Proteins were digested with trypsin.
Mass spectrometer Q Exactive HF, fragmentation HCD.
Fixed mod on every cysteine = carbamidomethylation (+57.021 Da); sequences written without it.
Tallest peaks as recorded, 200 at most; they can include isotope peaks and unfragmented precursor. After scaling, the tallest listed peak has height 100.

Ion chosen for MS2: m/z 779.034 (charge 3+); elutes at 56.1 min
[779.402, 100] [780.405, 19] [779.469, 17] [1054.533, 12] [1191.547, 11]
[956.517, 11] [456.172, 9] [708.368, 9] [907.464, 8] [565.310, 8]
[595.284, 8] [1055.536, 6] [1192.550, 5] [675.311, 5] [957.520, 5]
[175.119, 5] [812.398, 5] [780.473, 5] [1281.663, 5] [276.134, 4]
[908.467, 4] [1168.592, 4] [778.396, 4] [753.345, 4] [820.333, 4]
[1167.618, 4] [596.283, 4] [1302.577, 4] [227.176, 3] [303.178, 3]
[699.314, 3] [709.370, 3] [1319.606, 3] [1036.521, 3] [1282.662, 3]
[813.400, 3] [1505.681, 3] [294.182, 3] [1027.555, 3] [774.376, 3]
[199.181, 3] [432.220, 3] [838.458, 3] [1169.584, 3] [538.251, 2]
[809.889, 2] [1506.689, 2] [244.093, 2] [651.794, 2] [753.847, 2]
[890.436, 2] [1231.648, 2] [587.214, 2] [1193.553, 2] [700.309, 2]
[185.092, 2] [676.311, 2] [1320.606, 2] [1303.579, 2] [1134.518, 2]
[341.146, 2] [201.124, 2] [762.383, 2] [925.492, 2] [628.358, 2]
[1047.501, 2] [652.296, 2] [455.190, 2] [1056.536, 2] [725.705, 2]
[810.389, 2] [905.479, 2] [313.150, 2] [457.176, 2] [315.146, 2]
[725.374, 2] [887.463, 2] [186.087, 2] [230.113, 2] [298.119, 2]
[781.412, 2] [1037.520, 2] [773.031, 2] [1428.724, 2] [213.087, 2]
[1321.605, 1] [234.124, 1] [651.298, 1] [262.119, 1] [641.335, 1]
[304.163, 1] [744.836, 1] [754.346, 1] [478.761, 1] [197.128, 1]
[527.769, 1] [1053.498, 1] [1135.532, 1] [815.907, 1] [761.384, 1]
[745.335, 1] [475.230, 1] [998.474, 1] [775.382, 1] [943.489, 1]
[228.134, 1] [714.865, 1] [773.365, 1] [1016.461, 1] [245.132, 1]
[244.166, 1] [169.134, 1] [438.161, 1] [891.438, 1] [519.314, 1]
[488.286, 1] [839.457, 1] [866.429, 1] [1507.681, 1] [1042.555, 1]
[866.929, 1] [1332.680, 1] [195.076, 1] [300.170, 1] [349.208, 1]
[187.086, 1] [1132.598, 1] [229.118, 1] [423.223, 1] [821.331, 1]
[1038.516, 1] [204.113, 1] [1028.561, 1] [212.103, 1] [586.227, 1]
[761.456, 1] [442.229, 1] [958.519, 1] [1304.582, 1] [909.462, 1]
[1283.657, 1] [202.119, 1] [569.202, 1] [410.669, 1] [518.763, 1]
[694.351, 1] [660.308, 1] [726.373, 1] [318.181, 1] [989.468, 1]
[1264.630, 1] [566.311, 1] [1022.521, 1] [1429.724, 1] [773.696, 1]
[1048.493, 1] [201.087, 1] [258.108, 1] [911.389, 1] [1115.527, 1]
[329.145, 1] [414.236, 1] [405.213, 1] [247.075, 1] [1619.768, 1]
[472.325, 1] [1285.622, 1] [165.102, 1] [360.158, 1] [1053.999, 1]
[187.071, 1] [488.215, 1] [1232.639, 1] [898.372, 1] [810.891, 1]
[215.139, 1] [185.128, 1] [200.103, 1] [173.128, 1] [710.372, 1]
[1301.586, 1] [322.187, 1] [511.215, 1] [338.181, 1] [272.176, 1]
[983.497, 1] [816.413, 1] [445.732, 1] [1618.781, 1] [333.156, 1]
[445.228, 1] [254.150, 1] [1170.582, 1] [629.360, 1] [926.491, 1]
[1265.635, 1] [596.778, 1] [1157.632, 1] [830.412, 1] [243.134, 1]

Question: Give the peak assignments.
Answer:
* 294.182 = y2 +FK
* 423.223 = y3 +E
* 538.251 = y4 +D
* 675.311 = y5 +H
* 774.376 = y6 +V
* 887.463 = y7 +L
* 1047.501 = y8 +C
* 1134.518 = y9 +S
* 1191.547 = y10 +G
* 1319.606 = y11 +Q
* 660.308 = y11++
* 1505.681 = y12 +W
* 753.345 = y12++
* 1618.781 = y13 +L
* 809.889 = y13++
* 866.429 = y14++ +L
* 989.468 = y16++ +DM
* 1053.498 = y18++ +GA
* 230.113 = b2 +QT
* 830.412 = b8
* 405.213 = y3-H2O
* 1301.586 = y11-H2O
* 1302.577 = y11-NH3
* 651.298 = y11-H2O++
* 651.794 = y11-NH3++
* 744.836 = y12-NH3++
* 1016.461 = y17-NH3++
* 212.103 = b2-H2O
* 213.087 = b2-NH3
* 341.146 = b4-NH3
* 455.190 = b5-H2O
* 456.172 = b5-NH3
* 586.227 = b6-H2O
* 587.214 = b6-NH3
* 699.314 = b7-H2O
* 812.398 = b8-H2O
* 998.474 = b9-H2O
* 202.119 = a2
* 773.031 = p-H2O+++
* 244.093 = internal-GAD
* 360.158 = internal-DML
* 457.176 = b5-NH3 isotope
* 652.296 = y11-NH3++ isotope
* 676.311 = y5 isotope
* 745.335 = y12-NH3++ isotope
* 753.847 = y12++ isotope
* 754.346 = y12++ 2nd isotope
* 773.365 = p-H2O+++ isotope
* 773.696 = p-H2O+++ 2nd isotope
* 775.382 = y6 isotope
* 810.389 = y13++ isotope
* 810.891 = y13++ 2nd isotope
* 813.400 = b8-H2O isotope
* 866.929 = y14++ isotope
* 1053.999 = y18++ isotope
* 1192.550 = y10 isotope
* 1193.553 = y10 2nd isotope
* 1303.579 = y11-NH3 isotope
* 1304.582 = y11-NH3 2nd isotope
* 1320.606 = y11 isotope
* 1321.605 = y11 2nd isotope
* 1506.689 = y12 isotope
* 1507.681 = y12 2nd isotope

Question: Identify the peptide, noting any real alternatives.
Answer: QTGADMLLWQGSCLVHDEFK (99%)
Looks chimeric with: AGFQAIHLSEINFQALYEQR, charge 3, m/z 779.07; its peaks: y1 175.119, b3 276.134, y2 303.178, y3 432.220, b5 475.230, y4 595.284, y5 708.368, b7 725.374, y6 779.402, b8 838.458, y7 907.464, b9 925.492, b10 1054.533, b11 1167.618, b12 1281.663, b13 1428.724